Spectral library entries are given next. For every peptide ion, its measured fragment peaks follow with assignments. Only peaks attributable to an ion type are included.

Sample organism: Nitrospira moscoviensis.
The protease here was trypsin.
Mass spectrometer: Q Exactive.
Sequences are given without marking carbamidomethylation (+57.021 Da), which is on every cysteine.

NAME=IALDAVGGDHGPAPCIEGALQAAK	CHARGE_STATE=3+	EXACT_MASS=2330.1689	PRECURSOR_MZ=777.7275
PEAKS
  185.128 (100) b2
  201.122 (15) y2-NH3
  218.148 (23) y2
  242.148 (13) internal-GAL
  289.185 (20) y3
  298.210 (20) b3
  300.154 (48) internal-ALD
  371.188 (22) internal-ALDA
  530.326 (15) y5
  658.385 (26) y7
  787.430 (17) y8
  874.927 (31) y18^2
  900.511 (15) y9
  924.454 (16) y19^2
  959.974 (20) y20^2
  1157.593 (32) y11
  1325.676 (15) y13
  1382.701 (13) y14
END
Certainty: 99%